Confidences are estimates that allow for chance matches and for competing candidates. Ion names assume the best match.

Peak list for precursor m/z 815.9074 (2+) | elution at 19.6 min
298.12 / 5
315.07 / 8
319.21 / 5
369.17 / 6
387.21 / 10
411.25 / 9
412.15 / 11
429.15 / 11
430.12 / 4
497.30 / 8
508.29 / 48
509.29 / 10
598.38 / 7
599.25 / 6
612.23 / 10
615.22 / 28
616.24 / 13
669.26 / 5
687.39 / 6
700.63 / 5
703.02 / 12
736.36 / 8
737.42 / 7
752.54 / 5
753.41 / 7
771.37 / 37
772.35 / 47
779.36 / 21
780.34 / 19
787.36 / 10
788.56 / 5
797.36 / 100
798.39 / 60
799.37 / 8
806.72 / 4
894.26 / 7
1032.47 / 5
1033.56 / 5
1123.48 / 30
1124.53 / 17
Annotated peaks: 411.25 -> y(3); 508.29 -> y(4); 1032.47 -> y(10); 703.02 -> y(14)^2; 298.12 -> b(3); 599.25 -> b(6); 1123.48 -> b(12); 509.29 -> y(4) isotope; 1124.53 -> b(12) isotope
Proposed sequence: IIADADTGHGGDPHVR (65%)
Observed mass: 1629.800 Da

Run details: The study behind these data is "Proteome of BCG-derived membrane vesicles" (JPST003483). The sample was obtained from Mycobacterium tuberculosis variant bovis BCG. Conditions of this sample: strain: BCG; material: membrane vesicles; extract: SDS-PAGE in-gel tryptic digest. Digestion: trypsin. MS/MS acquired on LTQ Orbitrap Velos Pro. Low-resolution MS/MS; allow 0.5 m/z on fragment masses.